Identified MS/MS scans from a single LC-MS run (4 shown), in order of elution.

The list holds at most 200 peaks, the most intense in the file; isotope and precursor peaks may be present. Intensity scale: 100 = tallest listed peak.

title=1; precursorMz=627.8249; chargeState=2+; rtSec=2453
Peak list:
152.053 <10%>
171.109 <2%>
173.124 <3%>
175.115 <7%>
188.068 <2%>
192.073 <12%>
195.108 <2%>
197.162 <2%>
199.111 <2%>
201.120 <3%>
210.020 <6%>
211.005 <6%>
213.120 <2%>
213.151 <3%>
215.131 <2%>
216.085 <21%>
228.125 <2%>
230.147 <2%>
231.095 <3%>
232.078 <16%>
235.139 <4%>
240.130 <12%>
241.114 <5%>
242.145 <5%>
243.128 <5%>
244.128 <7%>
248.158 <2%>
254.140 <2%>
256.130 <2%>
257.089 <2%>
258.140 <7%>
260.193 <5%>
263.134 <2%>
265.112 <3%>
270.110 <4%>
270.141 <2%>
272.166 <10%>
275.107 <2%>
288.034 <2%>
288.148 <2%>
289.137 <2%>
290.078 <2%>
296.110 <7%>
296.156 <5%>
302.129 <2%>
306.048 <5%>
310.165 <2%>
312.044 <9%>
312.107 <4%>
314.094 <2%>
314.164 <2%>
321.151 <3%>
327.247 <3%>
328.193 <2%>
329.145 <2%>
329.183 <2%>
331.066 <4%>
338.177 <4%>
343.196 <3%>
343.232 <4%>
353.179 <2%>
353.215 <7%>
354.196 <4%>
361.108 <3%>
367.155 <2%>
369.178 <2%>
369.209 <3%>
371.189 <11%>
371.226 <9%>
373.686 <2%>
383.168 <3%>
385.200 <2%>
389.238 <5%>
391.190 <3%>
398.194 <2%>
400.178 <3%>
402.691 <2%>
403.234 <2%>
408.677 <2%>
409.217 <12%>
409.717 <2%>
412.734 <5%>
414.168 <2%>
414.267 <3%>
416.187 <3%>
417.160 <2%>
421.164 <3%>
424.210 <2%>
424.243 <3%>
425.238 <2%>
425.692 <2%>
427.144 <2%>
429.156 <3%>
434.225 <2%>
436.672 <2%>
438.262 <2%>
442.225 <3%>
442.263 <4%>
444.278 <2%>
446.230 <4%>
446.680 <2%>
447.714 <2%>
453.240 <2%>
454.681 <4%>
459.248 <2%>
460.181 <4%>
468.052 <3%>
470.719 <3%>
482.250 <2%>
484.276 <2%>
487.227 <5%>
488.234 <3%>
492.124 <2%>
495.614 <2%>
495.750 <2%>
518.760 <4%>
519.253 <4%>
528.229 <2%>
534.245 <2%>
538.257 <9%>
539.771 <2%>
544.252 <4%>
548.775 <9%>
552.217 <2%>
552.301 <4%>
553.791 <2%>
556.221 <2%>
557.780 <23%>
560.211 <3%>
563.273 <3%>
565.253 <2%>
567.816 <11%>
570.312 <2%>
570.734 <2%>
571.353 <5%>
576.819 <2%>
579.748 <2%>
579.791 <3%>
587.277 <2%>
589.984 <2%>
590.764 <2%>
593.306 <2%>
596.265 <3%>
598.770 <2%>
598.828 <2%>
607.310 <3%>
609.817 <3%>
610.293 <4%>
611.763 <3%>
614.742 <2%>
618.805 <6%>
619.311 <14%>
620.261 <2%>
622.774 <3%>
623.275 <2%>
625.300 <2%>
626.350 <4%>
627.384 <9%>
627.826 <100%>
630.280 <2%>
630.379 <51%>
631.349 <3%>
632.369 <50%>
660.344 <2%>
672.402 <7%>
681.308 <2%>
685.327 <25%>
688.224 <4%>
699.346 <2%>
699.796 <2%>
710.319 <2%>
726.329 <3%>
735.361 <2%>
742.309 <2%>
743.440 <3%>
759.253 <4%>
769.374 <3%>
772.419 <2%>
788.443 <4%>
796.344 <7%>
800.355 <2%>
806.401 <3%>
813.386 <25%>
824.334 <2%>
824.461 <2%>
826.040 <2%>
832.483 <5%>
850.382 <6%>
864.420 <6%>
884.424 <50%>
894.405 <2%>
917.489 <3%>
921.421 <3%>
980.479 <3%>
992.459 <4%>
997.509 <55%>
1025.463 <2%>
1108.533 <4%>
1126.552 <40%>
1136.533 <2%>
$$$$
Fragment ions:
y1 175.115
y2 338.177
y3 409.217
y4 538.257
y5 685.327
y6 813.386
y7 884.424
y8 997.509
y9 1126.552
b2 258.140
b3 371.226
b4 442.263
b5 570.312
y2-17 321.151
y6-17 796.344
y6-18^2 398.194
y8-17 980.479
y9-18 1108.533
b2-18 240.130
b2-17 241.114
b3-18 353.215
b3-17 354.196
b4-17 425.238
b5-18 552.301
a2 230.147
a3 343.232
a4 414.267
parent-17^2 619.311
parent^2 627.826
internal ELAQ 442.225
Assignment: KELAQFEAYR, firm, 99%

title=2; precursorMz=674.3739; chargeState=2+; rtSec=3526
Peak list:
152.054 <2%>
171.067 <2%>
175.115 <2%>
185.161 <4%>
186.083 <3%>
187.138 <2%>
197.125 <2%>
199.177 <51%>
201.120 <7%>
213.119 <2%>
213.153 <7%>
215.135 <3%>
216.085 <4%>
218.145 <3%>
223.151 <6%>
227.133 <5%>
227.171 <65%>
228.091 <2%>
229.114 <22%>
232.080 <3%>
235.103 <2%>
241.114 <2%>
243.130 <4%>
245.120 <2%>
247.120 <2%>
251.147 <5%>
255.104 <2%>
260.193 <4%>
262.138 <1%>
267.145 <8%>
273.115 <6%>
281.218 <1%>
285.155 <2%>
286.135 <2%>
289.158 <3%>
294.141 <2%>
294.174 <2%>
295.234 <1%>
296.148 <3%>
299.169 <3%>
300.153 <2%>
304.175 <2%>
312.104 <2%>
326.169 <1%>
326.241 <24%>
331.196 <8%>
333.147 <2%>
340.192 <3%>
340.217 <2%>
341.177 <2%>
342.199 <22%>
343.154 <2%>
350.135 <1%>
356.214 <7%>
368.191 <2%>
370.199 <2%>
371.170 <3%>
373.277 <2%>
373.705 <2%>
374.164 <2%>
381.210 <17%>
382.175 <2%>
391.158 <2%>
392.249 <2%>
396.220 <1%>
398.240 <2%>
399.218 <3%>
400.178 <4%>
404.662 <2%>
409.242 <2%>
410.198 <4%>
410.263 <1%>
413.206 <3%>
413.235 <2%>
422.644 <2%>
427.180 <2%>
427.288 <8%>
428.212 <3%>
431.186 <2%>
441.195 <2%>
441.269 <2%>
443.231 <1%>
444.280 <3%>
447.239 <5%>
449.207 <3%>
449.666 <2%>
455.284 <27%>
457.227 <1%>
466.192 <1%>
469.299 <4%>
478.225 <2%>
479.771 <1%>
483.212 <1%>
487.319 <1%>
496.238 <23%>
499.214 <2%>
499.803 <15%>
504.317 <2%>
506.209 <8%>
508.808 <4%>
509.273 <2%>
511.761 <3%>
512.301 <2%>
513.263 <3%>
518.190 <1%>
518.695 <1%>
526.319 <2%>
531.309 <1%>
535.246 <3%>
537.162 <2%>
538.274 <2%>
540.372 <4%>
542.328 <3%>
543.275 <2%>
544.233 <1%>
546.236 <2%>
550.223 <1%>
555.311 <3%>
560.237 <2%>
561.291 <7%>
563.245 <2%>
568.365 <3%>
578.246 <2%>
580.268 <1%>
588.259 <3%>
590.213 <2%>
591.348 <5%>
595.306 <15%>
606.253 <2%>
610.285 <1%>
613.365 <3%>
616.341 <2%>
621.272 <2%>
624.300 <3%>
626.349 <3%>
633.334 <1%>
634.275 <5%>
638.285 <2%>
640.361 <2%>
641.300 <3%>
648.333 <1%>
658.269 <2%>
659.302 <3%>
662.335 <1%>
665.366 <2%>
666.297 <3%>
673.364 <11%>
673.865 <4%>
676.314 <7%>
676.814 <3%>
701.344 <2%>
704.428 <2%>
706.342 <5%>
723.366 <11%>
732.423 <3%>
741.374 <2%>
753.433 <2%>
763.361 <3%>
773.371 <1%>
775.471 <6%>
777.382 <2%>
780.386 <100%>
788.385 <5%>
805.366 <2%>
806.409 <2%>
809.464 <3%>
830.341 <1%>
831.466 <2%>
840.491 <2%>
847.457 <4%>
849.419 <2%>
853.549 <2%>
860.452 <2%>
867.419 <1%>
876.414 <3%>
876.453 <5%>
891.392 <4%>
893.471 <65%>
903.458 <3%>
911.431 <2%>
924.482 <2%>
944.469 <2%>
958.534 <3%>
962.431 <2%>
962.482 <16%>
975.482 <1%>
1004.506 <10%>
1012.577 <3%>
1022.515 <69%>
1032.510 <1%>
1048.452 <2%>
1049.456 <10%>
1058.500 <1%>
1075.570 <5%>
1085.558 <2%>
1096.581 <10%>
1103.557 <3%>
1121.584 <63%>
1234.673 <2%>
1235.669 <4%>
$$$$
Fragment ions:
y2 218.145
y3 381.210
y4 496.238
y5 595.306
y6 723.366
y7 780.386
y8 893.471
y8^2 447.239
y9 1022.515
y9^2 511.761
y10 1121.584
y10^2 561.291
y11 1234.673
b2 227.171
b3 326.241
b4 455.284
b5 568.365
b7 753.433
y2-17 201.120
y4-18 478.225
y6-17 706.342
y7-17 763.361
y8-17 876.453
y9-18 1004.506
y10-18 1103.557
a2 199.177
a4 427.288
a5 540.372
parent-18^2 665.366
internal GQV 285.155
internal LGQ 299.169
internal ELG 300.153
internal LVE 342.199
internal DYA 350.135
internal LGQV 398.240
internal ELGQ 428.212
Assignment: LLVELGQVDYAK, firm, 99%

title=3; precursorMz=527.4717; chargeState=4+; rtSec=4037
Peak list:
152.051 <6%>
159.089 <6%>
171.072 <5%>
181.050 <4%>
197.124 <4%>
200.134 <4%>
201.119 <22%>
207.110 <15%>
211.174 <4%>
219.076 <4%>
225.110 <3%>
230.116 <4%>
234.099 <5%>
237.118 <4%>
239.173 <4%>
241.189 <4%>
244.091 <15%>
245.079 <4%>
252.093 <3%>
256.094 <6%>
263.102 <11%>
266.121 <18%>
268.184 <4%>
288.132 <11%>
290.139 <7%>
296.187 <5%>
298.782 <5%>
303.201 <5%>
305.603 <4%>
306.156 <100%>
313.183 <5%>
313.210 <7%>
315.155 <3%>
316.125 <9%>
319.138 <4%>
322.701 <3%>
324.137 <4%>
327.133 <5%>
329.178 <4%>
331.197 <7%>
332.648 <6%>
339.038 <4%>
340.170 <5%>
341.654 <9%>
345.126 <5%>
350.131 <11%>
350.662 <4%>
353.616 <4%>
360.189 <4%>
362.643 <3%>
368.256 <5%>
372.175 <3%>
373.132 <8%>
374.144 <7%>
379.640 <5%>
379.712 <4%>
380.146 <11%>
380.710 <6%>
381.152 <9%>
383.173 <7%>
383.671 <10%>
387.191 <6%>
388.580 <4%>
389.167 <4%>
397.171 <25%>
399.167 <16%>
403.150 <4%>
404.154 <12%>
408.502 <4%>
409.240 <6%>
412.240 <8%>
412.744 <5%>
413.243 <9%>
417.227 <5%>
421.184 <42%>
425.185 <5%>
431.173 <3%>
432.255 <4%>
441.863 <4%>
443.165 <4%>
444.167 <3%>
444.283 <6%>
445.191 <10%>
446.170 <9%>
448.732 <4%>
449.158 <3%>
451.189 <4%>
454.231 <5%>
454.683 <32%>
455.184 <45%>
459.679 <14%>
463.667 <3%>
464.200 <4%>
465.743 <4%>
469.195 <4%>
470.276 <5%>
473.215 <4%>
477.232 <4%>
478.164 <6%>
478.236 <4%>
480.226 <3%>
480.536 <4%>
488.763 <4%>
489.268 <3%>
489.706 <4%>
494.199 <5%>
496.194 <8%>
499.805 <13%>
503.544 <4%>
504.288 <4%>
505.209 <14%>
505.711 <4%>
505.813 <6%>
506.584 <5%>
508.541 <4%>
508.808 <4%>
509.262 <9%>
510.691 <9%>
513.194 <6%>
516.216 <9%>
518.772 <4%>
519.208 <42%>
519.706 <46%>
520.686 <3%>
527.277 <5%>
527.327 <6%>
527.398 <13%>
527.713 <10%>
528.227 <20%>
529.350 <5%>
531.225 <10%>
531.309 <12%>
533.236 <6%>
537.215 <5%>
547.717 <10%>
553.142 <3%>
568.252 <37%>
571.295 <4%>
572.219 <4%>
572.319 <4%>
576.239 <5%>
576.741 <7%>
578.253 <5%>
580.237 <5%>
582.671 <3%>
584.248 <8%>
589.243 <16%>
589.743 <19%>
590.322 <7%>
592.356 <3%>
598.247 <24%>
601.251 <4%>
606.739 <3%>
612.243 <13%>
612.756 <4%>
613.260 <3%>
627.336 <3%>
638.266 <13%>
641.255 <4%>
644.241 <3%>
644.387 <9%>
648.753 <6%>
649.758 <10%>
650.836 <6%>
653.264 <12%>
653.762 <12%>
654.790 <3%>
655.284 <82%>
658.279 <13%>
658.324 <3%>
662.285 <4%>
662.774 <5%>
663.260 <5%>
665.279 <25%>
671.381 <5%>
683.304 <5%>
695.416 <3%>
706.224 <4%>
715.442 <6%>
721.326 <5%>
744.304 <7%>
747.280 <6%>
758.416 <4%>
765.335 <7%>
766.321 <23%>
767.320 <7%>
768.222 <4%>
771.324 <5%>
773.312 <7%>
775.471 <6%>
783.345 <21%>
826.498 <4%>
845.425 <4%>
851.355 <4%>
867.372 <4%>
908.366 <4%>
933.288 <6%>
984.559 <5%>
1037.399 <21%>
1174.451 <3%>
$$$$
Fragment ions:
y2 306.156
y3 421.184
y4 568.252
y5 655.284
y6 783.345
b2 266.121
b5 665.279
b6^2 397.171
b7 908.366
b7^2 454.683
b8 1037.399
b8^2 519.208
b9^2 612.243
b9^3 408.502
b10^2 662.774
b14^3 601.251
y3-17 404.154
y5-17 638.266
y5-18^2 319.138
y6-18 765.335
y6-17 766.321
y6-18^2 383.173
y7-17 867.372
b4-17^2 256.094
b5-18^2 324.137
b7-17^2 446.170
b8-17^2 510.691
internal QD 244.091
internal FD 263.102
internal WT 288.132
internal EW 316.125
internal SFD 350.131
internal QDE 373.132
internal DHQ 381.152
imm. W 159.089
b8^2 isotope 519.706
y6-17 isotope 767.320
Assignment: HQFDHQDEWTQSFDMR, firm, 99%

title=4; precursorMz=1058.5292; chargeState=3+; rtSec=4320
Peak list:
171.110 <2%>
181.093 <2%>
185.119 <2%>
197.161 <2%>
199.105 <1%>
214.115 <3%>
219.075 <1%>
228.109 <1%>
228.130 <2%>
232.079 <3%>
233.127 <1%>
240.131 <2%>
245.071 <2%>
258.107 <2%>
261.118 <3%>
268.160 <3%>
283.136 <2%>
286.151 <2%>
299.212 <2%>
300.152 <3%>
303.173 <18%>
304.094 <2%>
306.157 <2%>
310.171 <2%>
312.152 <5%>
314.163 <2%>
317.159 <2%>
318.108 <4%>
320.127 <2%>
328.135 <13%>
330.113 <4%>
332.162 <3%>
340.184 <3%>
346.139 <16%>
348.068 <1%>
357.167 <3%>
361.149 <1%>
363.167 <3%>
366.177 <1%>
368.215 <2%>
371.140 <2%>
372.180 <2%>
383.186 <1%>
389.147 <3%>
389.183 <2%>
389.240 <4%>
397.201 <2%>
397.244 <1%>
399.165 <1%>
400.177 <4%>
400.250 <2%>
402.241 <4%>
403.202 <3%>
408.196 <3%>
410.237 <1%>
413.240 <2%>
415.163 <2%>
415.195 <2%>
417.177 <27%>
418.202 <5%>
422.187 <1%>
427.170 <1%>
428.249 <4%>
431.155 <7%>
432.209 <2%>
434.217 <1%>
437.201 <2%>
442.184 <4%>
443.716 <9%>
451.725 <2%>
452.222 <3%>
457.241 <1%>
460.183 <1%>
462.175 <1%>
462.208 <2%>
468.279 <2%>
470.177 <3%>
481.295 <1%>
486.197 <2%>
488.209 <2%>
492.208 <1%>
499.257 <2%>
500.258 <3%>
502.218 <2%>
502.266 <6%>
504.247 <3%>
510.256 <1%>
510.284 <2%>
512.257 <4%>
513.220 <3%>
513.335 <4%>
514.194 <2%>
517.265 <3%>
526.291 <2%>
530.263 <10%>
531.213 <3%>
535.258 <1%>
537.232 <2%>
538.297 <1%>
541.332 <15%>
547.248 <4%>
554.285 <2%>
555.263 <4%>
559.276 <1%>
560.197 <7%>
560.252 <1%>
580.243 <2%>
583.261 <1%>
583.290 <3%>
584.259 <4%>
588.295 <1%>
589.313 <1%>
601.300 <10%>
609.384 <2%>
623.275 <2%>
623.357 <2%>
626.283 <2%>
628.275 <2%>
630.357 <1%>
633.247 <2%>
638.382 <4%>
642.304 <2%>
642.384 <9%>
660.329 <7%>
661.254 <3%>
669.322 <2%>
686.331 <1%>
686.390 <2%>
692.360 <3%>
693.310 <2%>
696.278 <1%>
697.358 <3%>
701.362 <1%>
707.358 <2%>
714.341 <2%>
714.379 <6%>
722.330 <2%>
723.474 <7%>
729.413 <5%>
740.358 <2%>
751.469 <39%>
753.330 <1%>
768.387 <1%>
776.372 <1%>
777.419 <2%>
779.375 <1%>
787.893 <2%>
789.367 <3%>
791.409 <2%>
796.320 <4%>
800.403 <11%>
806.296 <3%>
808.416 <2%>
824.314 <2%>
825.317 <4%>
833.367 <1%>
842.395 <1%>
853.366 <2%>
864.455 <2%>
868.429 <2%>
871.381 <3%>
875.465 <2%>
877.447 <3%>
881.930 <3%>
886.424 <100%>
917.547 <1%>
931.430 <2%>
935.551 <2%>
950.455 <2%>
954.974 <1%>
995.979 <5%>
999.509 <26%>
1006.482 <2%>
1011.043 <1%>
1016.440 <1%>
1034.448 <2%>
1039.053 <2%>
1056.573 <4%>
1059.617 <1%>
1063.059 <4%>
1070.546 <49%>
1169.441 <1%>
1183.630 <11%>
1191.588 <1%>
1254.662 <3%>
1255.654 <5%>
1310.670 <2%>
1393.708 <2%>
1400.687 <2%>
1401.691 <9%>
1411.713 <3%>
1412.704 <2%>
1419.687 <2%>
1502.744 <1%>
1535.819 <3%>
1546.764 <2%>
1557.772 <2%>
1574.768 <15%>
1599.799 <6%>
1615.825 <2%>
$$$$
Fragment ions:
y2 303.173
y3 418.202
y4 547.248
y5 660.329
y6 789.367
y7 886.424
y7^2 443.716
y8 999.509
y8^2 500.258
y9 1070.546
y10 1183.630
y11 1254.662
y12 1401.691
y12^2 701.362
y13 1502.744
y14 1599.799
y14^2 800.403
y15^2 881.930
b3 299.212
b4 428.249
b5 541.332
b6 638.382
b7 751.469
b9 935.551
b9^2 468.279
b12 1310.670
b13 1411.713
b14 1574.768
b14^2 787.893
b18^2 995.979
y2-17 286.151
y14-18^2 791.409
b4-18 410.237
b9-18 917.547
b13-18 1393.708
b13-18^2 697.358
b14-17^2 779.375
a5 513.335
a7 723.474
internal PT 199.105
internal IGE 300.152
internal TM[Oxidation]A 320.127
internal M[Oxidation]AI 332.162
internal ELP 340.184
internal M[Oxidation]AIA 403.202
internal IGEL 413.240
internal PTM[Oxidation]A 417.177
internal PSMD 431.155
internal PTM[Oxidation]AI 530.263
internal PSMDE 560.197
internal PELED 584.259
internal PTM[Oxidation]AIA 601.300
b13 isotope 1412.704
Assignment: KIGELPIPSMDETYPTM[Oxidation]AIALPELEDQR, firm, 99%

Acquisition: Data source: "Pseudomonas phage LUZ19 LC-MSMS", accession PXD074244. The sample was sourced from Pseudomonas phage LUZ19. Digested with trypsin. The mass spectrometer used for acquisition was impact II.